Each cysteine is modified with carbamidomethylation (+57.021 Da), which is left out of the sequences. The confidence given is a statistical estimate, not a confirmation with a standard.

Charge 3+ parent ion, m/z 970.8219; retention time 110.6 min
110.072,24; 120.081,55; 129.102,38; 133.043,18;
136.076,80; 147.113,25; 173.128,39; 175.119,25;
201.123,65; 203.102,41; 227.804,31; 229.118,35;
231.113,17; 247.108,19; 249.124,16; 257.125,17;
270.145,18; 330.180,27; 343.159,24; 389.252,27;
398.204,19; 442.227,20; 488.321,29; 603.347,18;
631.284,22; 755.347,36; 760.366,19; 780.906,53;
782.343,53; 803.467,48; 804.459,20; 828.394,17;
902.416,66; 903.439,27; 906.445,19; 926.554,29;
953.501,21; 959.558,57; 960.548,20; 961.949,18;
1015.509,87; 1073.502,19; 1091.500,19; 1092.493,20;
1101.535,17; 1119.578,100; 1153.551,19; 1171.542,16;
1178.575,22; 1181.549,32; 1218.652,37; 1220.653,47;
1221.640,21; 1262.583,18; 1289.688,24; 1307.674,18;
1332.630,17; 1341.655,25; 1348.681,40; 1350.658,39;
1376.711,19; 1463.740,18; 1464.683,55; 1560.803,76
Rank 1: GPDKDIEFIYTAPSSAVCGVSLDVGGKK, 99%
Mods: only the fixed ones | Elemental formula: C128H204N32O43S | Mass error: -1.4 ppm | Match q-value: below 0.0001 | Source protein: Metalloproteinase inhibitor 2 (Timp2, P25785) | Position in protein: 81-108 | Organism: Mus musculus | Neutral mass: 2909.444 Da
Peak assignments: y1 = 147.11, y4 = 389.25, y5 = 488.32, y6 = 603.35, y8 = 803.47, y10 = 959.56, y11 = 1119.58, y12 = 1218.65, y13 = 1289.69, y14 = 1376.71, y15 = 1463.74, y16 = 1560.80, y16 2+ = 780.91, b4 = 398.20, b7 = 755.35, b8 = 902.42, b9 = 1015.51, b10 = 1178.58, b12 = 1350.66, y1-H2O = 129.10, b11-NH3 = 1262.58, int(SL-CO) = 173.13, int(SL) = 201.12, int(DI) = 229.12, int(TAP) = 270.15, int(APSS) = 343.16, int(PSSAV) = 442.23, immonium F = 120.08, immonium C(cam) = 133.04, immonium Y = 136.08

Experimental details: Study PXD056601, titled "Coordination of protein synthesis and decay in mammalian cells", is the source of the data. Organism(s): Mus musculus. FASP digestion (TCEP reduction, iodoacetamide alkylation, trypsin/LysC), C18 StageTip desalting; nanoLC on 50 cm C18 column, 150 min gradient, Orbitrap Exploris 480, data-dependent HCD acquisition, label-free quantification. Proteins were proteolysed with trypsin. Setup: Orbitrap Exploris 480, HCD.